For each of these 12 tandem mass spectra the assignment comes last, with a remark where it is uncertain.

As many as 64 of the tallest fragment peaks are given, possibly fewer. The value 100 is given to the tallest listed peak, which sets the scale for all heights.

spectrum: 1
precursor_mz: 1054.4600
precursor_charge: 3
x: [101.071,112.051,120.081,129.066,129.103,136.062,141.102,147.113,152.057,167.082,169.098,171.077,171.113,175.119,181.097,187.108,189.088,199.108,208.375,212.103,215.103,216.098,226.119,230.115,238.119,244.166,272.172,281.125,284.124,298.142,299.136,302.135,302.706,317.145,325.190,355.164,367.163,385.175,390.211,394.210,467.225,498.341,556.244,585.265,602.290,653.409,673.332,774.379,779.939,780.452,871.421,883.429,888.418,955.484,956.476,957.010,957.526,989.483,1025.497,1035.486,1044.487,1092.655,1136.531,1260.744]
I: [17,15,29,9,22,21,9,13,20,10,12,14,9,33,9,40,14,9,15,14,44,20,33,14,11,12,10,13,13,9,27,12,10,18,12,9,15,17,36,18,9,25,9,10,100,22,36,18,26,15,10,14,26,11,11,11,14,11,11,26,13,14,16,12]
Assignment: DVSTQPQVS[Phospho]PAEEQSFSQTFNTAPDNTR, 55%; or DVSTQPQVSPAEEQSFS[Phospho]QTFNTAPDNTR, 15%; or DVST[Phospho]QPQVSPAEEQSFSQTFNTAPDNTR, 10%; or DVSTQPQVSPAEEQS[Phospho]FSQTFNTAPDNTR, 5%
Same sequence; the site is what is uncertain.
Fragment annotation, taking the likeliest candidate: 602.290 (y5), 215.103 (b2), 187.108 (a2), 673.332 (y6), 390.211 (y3), 175.119 (y1), 120.081 (imm. F), 299.136 (int STQ-H2O), 1035.486 (y9), 888.418 (y8), 774.379 (y7), 317.145 (int STQ), 101.071 (imm. Q), 385.175 (b4-H2O), 1136.531 (y10), 284.124 (b3-H2O), 325.190 (int PQV), 302.135 (b3), 585.265 (y5-NH3), 298.142 (int PAE)

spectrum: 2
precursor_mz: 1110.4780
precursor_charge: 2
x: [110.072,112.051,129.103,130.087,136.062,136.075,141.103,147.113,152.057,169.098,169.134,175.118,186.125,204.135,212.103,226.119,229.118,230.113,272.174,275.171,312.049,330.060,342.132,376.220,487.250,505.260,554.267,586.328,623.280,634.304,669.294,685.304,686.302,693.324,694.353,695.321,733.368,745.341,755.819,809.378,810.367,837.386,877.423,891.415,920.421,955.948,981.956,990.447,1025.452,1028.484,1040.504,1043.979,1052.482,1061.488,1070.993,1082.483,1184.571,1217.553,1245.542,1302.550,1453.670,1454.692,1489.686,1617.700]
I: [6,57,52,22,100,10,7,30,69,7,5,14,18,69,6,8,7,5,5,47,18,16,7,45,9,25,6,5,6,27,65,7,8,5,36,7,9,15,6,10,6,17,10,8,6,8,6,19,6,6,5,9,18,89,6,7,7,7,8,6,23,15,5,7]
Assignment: AAS[Phospho]EGRDPATSGYGSVEETAGK, 99%
Stretches of unproven order: A1-S3, G5-D7, P8-G12, G14-S15
Fragment annotation: 1061.488 (prec-H3PO4++), 204.135 (y2), 669.294 (b7-H3PO4), 129.103 (y1-H2O), 275.171 (y3), 376.220 (y4), 147.113 (y1), 634.304 (y6), 505.260 (y5), 1453.670 (y15), 130.087 (y1-NH3), 990.447 (y20-H3PO4++), 186.125 (y2-H2O), 837.386 (b9-H3PO4), 136.075 (imm. Y), 877.423 (y9), 487.250 (y5-H2O), 733.368 (y7), 955.948 (y19++), 891.415 (y18++), 1245.542 (b13-H3PO4), 229.118 (int VE), 141.103 (int PA-CO), 1617.700 (b17-H3PO4), 1082.483 (b12-H3PO4), 169.098 (int PA), 1302.550 (b14-H3PO4), 1025.452 (b11-H3PO4), 212.103 (b3-H3PO4), 623.280 (b13-H3PO4++), 554.267 (b6-H3PO4), 230.113 (int TAG), 1040.504 (y10)

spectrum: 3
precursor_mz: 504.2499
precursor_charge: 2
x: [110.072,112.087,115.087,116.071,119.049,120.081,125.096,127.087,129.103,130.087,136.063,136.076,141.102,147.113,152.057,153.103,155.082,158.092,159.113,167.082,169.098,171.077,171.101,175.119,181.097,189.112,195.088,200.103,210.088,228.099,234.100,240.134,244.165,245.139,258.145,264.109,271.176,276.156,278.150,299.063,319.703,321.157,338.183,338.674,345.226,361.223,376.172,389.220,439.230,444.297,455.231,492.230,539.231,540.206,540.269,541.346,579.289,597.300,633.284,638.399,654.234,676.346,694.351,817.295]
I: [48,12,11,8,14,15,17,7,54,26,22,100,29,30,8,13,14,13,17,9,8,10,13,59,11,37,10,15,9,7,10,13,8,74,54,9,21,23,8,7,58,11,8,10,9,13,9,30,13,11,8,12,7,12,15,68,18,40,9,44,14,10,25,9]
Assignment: TST[Phospho]PPVIGR, 60%; or TS[Phospho]TPPVIGR, 25%; or T[Phospho]STPPVIGR, 15%
Same sequence; the site is what is uncertain.
Fragment annotation, taking the likeliest candidate: 541.346 (y5), 175.119 (y1), 319.703 (y6++), 638.399 (y6), 271.176 (y5++), 158.092 (y1-NH3), 361.223 (y7-H3PO4++), 112.087 (imm. R-NH3), 444.297 (y4), 171.077 (b2-H2O), 345.226 (y3)

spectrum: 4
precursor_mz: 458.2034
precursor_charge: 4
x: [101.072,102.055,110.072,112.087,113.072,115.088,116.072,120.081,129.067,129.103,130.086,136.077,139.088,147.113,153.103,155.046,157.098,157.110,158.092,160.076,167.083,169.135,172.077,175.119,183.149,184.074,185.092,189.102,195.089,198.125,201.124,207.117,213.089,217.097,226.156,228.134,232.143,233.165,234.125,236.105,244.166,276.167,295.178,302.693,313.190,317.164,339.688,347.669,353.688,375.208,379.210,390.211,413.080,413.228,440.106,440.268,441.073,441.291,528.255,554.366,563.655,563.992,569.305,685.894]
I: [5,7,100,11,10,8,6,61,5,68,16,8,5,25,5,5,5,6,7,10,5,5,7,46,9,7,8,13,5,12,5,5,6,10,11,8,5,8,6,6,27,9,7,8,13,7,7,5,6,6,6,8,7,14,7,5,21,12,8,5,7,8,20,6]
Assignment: RPLSDHSSTGS[Phospho]PDHTR, 55%; or RPLSDHS[Phospho]STGSPDHTR, 10%; or RPLSDHSS[Phospho]TGSPDHTR, 10%; or RPLSDHSST[Phospho]GSPDHTR, 10%
Same sequence; the site is what is uncertain.
Fragment annotation, taking the likeliest candidate: 110.072 (imm. H), 175.119 (y1), 569.305 (b5), 413.228 (y3), 112.087 (imm. R-NH3), 276.167 (y2), 528.255 (y4), 158.092 (y1-NH3), 353.688 (b6++), 157.110 (y1-H2O), 207.117 (y3++), 347.669 (y6-H3PO4++)

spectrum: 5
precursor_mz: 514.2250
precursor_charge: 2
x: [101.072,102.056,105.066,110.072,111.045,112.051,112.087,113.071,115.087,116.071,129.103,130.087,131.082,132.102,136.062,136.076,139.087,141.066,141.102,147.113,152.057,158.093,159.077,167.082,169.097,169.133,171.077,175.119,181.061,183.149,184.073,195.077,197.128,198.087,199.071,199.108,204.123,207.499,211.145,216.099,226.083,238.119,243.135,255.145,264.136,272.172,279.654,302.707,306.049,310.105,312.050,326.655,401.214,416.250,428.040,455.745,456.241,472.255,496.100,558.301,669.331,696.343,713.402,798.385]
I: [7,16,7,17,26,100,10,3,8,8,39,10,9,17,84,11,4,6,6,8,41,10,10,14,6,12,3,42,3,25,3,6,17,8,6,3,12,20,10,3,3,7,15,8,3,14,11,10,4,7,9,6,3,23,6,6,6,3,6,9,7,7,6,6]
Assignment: TGKNAS[Phospho]QEL, 90%
Stretches of unproven order: T1-G2, K3-N4, S6-E8
Fragment annotation: 132.102 (y1), 102.056 (imm. E), 243.135 (y2-H2O), 159.077 (b2), 131.082 (a2), 101.072 (imm. Q), 669.331 (b7-H3PO4), 798.385 (b8-H3PO4), 141.066 (b2-H2O), 401.214 (b4), 472.255 (b5)

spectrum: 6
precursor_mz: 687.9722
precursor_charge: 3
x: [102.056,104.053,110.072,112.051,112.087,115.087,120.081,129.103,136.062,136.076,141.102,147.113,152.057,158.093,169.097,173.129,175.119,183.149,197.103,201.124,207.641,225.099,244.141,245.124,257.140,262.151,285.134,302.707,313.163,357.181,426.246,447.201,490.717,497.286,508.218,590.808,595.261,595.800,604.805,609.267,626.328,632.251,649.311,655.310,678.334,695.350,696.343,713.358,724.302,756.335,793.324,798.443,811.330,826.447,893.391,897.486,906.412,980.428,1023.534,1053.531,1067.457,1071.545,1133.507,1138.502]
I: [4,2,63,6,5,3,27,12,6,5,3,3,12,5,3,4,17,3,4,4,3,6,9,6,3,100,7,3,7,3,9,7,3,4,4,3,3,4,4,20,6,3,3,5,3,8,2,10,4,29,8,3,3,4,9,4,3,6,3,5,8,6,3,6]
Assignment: RSS[Phospho]IAESLASSHFTMDSR, 65%; or RS[Phospho]SIAESLASSHFTMDSR, 30%
Same sequence; the site is what is uncertain.
Fragment annotation, taking the likeliest candidate: 262.151 (y2), 110.072 (imm. H), 756.335 (y6), 120.081 (imm. F), 609.267 (y5), 175.119 (y1), 713.358 (b7-H3PO4), 244.141 (b2), 426.246 (b4-H3PO4), 893.391 (y7), 1067.457 (y9), 793.324 (b7-H2O), 285.134 (int HF), 447.201 (y7++), 313.163 (b3-H3PO4), 1071.545 (b11-H3PO4), 225.099 (int SH), 245.124 (y2-NH3), 626.328 (b6-H3PO4), 980.428 (y8), 1138.502 (y10), 112.087 (imm. R-NH3), 655.310 (prec-H3PO4+++), 158.093 (y1-NH3), 897.486 (b9-H3PO4), 102.056 (imm. E), 724.302 (b6), 201.124 (int SL), 173.129 (int SL-CO), 826.447 (b8-H3PO4), 604.805 (b12-H3PO4++), 197.103 (int SH-CO), 508.218 (y4), 497.286 (b5-H3PO4), 257.140 (int HF-CO), 811.330 (b7), 357.181 (b7-H3PO4++), 595.261 (b5), 678.334 (b13-H3PO4++), 906.412 (b8-H2O), 490.717 (y8++), 104.053 (imm. M)

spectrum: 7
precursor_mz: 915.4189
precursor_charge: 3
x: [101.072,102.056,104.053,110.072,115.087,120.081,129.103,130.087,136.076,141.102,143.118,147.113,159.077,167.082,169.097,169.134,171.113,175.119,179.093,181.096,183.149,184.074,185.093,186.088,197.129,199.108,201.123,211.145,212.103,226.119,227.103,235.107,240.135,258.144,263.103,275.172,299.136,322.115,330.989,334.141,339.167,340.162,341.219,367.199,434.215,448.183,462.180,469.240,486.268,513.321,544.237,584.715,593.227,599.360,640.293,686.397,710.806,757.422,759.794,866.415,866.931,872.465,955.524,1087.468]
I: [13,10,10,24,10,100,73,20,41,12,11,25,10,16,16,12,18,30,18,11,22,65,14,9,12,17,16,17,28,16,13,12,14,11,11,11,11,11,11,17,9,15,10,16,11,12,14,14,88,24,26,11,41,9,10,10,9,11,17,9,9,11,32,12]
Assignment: NYRHS[Phospho]NAFDFEGLGTPTASLPNQK, 90%
Stretches of unproven order: N1-R3, H4-A7, F8-D9, F10-G12, L13-T15, P16-T17, A18-L20, P21-N22
Fragment annotation: 120.081 (imm. F), 486.268 (y4), 129.103 (y1-H2O), 593.227 (b9++), 136.076 (imm. Y), 955.524 (y9), 212.103 (int PN), 544.237 (b9-H3PO4++), 147.113 (y1), 110.072 (imm. H), 183.149 (int LP-CO), 130.087 (y1-NH3), 171.113 (int GL), 334.141 (int AFD), 199.108 (int TP), 759.794 (b12++), 211.145 (int LP), 201.123 (int SL), 340.162 (int PNQ), 462.180 (b7++), 469.240 (y4-NH3), 101.072 (imm. Q), 235.107 (int FD-CO), 1087.468 (b9-H3PO4), 448.183 (int NAFD), 584.715 (b9-NH3++), 181.096 (int TP-H2O), 275.172 (y2), 143.118 (int GL-CO), 757.422 (y7), 258.144 (y2-NH3), 434.215 (b3), 263.103 (int FD), 640.293 (b5-H3PO4), 102.056 (imm. E), 159.077 (int GT), 710.806 (b12-H3PO4++), 186.088 (int NA)

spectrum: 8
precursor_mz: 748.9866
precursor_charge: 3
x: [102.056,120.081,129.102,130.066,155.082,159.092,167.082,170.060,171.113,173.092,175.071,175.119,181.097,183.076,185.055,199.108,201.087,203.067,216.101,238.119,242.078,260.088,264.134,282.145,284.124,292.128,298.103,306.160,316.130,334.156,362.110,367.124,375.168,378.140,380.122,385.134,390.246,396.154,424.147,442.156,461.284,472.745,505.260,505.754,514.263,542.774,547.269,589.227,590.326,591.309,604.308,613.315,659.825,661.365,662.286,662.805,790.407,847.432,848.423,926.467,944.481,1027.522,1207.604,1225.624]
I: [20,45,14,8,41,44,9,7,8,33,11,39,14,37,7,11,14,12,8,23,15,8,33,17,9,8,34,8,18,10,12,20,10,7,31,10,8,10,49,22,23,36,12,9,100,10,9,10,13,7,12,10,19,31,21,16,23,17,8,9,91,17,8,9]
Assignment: EADSGFWEPTT[Phospho]PGEAEASKR, 98%
Stretches of unproven order: E1-A2, D3-T11, S18-K19
Fragment annotation: 514.263 (y10-H3PO4++), 944.481 (y9), 120.081 (imm. F), 159.092 (imm. W), 155.082 (int PG), 175.119 (y1), 183.076 (b2-H2O), 472.745 (y9++), 298.103 (b3-H2O), 173.092 (a2), 380.122 (int PTT[Phospho]), 661.365 (y6), 461.284 (y4), 790.407 (y7), 442.156 (b5-H2O), 102.056 (a1), 316.130 (int WE), 847.432 (y8), 1027.522 (y10-H3PO4), 242.078 (int DSG-H2O), 181.097 (int PT-H2O), 201.087 (b2), 590.326 (y5), 203.067 (int DS), 362.110 (int PTT[Phospho]-H2O), 199.108 (int PT), 175.071 (int DS-CO), 589.227 (b6-H2O), 385.134 (b4-H2O), 334.156 (int FW), 613.315 (y12-H3PO4++), 284.124 (int PGE), 1225.624 (y12-H3PO4), 926.467 (y9-H2O), 171.113 (int PT-CO), 260.088 (int DSG), 390.246 (y3), 292.128 (int SGF), 306.160 (int FW-CO), 185.055 (int DS-H2O)

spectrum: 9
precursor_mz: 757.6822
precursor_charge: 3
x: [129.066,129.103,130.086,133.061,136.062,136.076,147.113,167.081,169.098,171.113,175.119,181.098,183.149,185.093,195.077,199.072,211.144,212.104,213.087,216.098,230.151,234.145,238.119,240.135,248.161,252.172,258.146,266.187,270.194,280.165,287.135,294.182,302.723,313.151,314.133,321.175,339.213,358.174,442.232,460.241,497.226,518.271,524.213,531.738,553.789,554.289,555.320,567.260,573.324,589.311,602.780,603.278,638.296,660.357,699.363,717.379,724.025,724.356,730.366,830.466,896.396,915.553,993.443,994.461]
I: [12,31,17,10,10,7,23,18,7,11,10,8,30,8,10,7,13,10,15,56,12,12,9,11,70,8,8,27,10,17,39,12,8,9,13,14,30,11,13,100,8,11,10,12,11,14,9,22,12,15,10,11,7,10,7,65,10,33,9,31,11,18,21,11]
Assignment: TNAANS[Phospho]PSVAAS[Phospho]PLLGSLPDTK, 80%; or TNAANSPS[Phospho]VAAS[Phospho]PLLGSLPDTK, 15%
Same sequence; the site is what is uncertain.
Fragment annotation, taking the likeliest candidate: 460.241 (y4), 248.161 (y2), 717.379 (y7), 216.098 (b2), 287.135 (b3), 129.103 (y1-H2O), 830.466 (y8), 183.149 (int PL-CO), 147.113 (y1), 167.081 (int PS-H2O), 130.086 (y1-NH3), 213.087 (int PD), 211.144 (int PL), 314.133 (int PDT), 442.232 (y4-H2O), 230.151 (y2-H2O), 573.324 (y5), 240.135 (int SVA-H2O), 171.113 (int VA), 358.174 (b4), 660.357 (y6), 555.320 (y5-H2O), 185.093 (int PS), 258.146 (int SVA), 699.363 (y7-H2O), 199.072 (b2-NH3), 638.296 (b7-H3PO4)

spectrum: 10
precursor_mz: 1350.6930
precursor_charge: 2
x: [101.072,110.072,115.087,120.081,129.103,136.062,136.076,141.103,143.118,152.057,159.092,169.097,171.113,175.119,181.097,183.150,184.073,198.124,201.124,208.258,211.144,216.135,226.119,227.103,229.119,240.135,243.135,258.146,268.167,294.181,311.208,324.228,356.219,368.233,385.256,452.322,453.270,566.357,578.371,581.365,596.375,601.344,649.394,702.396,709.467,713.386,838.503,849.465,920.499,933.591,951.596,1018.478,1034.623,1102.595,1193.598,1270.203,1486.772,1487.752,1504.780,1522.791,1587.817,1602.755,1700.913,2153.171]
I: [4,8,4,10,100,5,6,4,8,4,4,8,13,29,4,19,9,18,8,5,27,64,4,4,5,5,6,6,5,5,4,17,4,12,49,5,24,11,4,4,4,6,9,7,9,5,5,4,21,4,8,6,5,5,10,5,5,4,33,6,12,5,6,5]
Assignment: GLSKPLLELM[Oxidation]PTLGTDAFTFS[Phospho]PIR, 98%
Stretches of unproven order: G1-L2, K4-L6, P11-D16, A17-S21, P22-I23
Fragment annotation: 385.256 (y3), 1504.780 (y14-H3PO4), 175.119 (y1), 453.270 (int PLLE), 920.499 (y8-H3PO4), 324.228 (int PLL), 171.113 (b2), 368.233 (b4-H2O), 566.357 (int PLLEL), 1193.598 (y11-H3PO4), 120.081 (imm. F), 709.467 (b7), 143.118 (a2), 951.596 (b9), 702.396 (y6-H3PO4), 601.344 (y5-H3PO4), 1018.478 (y8), 258.146 (b3), 1602.755 (y14), 240.135 (b3-H2O), 838.503 (b8), 713.386 (int PLLELM[Oxidation]), 1034.623 (b10-CH4SO), 452.322 (int KPLL), 596.375 (b6), 356.219 (int LLE), 849.465 (y7-H3PO4), 578.371 (b6-H2O)

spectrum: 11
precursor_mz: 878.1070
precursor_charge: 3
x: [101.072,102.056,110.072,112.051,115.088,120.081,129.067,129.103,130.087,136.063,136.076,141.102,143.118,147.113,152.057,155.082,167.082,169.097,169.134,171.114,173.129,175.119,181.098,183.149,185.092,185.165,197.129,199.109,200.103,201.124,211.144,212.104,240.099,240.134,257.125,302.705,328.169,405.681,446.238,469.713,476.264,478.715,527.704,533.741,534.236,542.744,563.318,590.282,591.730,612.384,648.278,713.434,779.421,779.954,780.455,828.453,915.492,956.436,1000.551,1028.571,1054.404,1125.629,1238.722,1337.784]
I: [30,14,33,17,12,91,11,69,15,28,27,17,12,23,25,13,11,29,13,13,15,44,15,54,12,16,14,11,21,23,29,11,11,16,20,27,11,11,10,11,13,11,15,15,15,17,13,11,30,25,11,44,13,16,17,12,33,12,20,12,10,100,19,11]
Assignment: GGGRGS[Phospho]SSEAQQIVLPLSDTPIINR, 40%; or GGGRGSS[Phospho]SEAQQIVLPLSDTPIINR, 30%; or GGGRGSSS[Phospho]EAQQIVLPLSDTPIINR, 30%
Same sequence; the site is what is uncertain.
Fragment annotation, taking the likeliest candidate: 1125.629 (y10), 713.434 (y6), 175.119 (y1), 915.492 (y8), 101.072 (imm. Q), 591.730 (b12++), 612.384 (y5), 1238.722 (y11), 542.744 (b12-H3PO4++), 527.704 (b11++), 102.056 (imm. E), 563.318 (y10++), 1028.571 (y9), 828.453 (y7), 956.436 (b11-H3PO4), 478.715 (b11-H3PO4++), 648.278 (b13++), 328.169 (b4), 1337.784 (y12), 1054.404 (b11)

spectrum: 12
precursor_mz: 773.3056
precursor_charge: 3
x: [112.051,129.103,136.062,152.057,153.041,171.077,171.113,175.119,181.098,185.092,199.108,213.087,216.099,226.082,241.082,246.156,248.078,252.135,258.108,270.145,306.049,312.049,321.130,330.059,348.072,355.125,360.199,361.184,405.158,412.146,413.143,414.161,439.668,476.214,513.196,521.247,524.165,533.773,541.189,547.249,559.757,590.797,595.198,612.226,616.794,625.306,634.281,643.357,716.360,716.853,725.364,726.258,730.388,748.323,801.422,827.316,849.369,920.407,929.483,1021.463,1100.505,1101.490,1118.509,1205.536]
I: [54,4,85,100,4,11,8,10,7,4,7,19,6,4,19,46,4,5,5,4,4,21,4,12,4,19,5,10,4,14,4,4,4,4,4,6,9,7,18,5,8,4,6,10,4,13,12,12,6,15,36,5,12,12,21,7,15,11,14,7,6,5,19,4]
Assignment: [Acetyl]-S[Phospho]ENGEANTSTSPTATNSADDAR, 99%
Stretches of unproven order: S1-T10
Fragment annotation: 246.156 (y2), 241.082 (b2-H3PO4), 355.125 (b3-H3PO4), 1118.509 (y11), 541.189 (b5-H3PO4), 849.369 (y8), 412.146 (b4-H3PO4), 634.281 (y6), 748.323 (y7), 920.407 (y9), 175.119 (y1), 361.184 (y3), 612.226 (b6-H3PO4), 559.757 (y11++), 1021.463 (y10), 181.098 (y3++), 827.316 (b8-H3PO4), 1100.505 (y11-H2O), 252.135 (int PTA-H2O), 547.249 (y5), 1101.490 (y11-NH3), 258.108 (int GEA), 476.214 (y4), 270.145 (int PTA), 1205.536 (y12)

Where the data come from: Sample species: Neurospora crassa. Enzyme: trypsin. Tandem mass spectra were obtained on Q Exactive.